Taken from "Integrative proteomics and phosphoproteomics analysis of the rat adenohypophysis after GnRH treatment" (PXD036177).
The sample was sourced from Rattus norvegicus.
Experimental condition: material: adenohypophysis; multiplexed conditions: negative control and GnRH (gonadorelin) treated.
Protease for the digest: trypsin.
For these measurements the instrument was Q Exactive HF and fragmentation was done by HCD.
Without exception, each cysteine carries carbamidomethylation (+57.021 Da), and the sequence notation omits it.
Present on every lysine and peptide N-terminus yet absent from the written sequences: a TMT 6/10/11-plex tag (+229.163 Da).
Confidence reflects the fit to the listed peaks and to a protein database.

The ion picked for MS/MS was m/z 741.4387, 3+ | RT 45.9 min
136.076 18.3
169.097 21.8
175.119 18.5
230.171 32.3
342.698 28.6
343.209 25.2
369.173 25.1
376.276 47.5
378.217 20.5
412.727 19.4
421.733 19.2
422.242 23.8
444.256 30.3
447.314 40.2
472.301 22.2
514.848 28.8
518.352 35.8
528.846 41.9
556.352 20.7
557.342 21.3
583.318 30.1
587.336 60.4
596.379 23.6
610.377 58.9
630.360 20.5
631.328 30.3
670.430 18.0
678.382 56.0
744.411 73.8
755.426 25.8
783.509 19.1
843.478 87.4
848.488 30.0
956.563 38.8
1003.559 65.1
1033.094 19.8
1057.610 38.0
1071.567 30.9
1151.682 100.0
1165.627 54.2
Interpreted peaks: y1 = 175.119; y6 = 630.360; y9 = 1003.559; b4 2+ = 472.301; b5 2+ = 528.846; b6 2+ = 610.377; Y immonium = 136.076; intact tag = 230.171
Best candidate: LKENLYPYLGPSTLR (90%)
Mods: only the fixed ones | Formula: C98[13C]8H170N22[15N]2O27 | Theoretical neutral mass: 2221.2876 Da | Mass error: +3.0 ppm | Cleavages seen: 5 of 14 | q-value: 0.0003 | Species: Rattus norvegicus | Order not shown by the fragments: L1-N4, P7-L9, G10-L14
Apparently also in the isolation window: AAASGPASASAPAAEILLTPAR, 3+, precursor 741.42. Ions: y3 = 343.209; y4 = 444.256; y5 = 557.342; b5 = 587.336; y6 = 670.430; b7 = 755.426; y7 = 783.509; b11 = 1071.567; y11 = 1151.682